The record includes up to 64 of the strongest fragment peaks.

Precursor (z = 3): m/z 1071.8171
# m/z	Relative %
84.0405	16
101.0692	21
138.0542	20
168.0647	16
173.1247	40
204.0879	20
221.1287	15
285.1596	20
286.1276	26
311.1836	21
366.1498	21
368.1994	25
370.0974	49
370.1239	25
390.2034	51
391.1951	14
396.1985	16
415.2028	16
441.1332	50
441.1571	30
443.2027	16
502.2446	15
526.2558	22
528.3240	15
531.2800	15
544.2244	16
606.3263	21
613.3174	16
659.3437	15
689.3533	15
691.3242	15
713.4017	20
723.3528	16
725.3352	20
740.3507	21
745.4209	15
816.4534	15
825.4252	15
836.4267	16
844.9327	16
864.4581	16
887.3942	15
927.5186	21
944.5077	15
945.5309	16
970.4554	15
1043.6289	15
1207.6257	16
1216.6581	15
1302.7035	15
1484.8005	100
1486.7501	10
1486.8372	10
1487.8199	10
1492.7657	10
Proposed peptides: {"GAPDREPSDMSDPEMGWVPEPPTMTLGASR": 0.60, "something else": 0.40}
Measured neutral mass: 3212.429 Da
Matched peaks: {"101.0692": "a2", "368.1994": "y7^2", "390.2034": "y4", "723.3528": "b7", "836.4267": "y8"}

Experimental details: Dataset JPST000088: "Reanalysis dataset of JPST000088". Species: Homo sapiens. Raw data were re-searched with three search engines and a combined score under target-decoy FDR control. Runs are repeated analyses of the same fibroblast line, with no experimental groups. The protease here was trypsin. Measured on TripleTOF 5600.